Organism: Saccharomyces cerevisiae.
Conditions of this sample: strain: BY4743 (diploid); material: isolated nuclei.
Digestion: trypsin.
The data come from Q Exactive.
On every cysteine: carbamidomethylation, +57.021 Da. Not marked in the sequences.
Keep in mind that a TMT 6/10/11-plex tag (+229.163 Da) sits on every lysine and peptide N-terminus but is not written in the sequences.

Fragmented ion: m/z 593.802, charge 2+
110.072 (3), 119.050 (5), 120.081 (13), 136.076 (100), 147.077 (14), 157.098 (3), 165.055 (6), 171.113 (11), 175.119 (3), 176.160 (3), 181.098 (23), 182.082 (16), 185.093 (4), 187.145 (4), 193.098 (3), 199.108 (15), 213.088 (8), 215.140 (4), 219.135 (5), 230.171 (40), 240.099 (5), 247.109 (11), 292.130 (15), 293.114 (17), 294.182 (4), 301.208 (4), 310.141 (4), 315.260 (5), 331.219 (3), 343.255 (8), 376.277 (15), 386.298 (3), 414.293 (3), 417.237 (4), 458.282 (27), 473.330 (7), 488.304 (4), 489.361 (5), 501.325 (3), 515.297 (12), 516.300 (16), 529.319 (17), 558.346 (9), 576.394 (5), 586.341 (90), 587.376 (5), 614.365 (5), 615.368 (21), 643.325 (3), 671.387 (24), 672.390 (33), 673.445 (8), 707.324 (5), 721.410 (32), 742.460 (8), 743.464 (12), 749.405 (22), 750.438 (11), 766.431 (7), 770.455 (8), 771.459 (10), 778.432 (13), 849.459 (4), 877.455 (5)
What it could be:
#1 LDAGYQQY (0.99)
Elemental formula: C51[13C]4H80N11[15N]O17
Calculated mass: 1185.5869 Da
Explained intensity: 50%
Bonds covered: 7 of 7
Protein: Mannose-6-phosphate isomerase (PMI40, P29952)
Location: 8-15
Species: Saccharomyces cerevisiae
Cleavage: one end was not made by the enzyme
Order not fixed by the main ion series: none
Identified fragments:
110.072 3 ?
119.050 5 ?
120.081 13 ?
136.076 100 Y immonium
147.077 14 ?
157.098 3 ?
165.055 6 ?
171.113 11 ?
175.119 3 ?
176.160 3 ?
181.098 23 ?
182.082 16 y1
185.093 4 ?
187.145 4 ?
193.098 3 ?
199.108 15 ?
213.088 8 ?
215.140 4 ?
219.135 5 ?
230.171 40 tag ion
240.099 5 ?
247.109 11 ?
292.130 15 y2-H2O
293.114 17 y2-NH3
294.182 4 ?
301.208 4 ?
310.141 4 y2
315.260 5 a1
331.219 3 ?
343.255 8 b1
376.277 15 ?
386.298 3 ?
414.293 3 ?
417.237 4 ?
458.282 27 b2
473.330 7 ?
488.304 4 ?
489.361 5 ?
501.325 3 a3
515.297 12 ?
516.300 16 ?
529.319 17 b3
558.346 9 a4
576.394 5 ?
586.341 90 b4
587.376 5 ?
614.365 5 ?
615.368 21 ?
643.325 3 ?
671.387 24 ?
672.390 33 ?
673.445 8 ?
707.324 5 ?
721.410 32 a5
742.460 8 ?
743.464 12 ?
749.405 22 b5
750.438 11 ?
766.431 7 ?
770.455 8 ?
771.459 10 ?
778.432 13 ?
849.459 4 ?
877.455 5 ?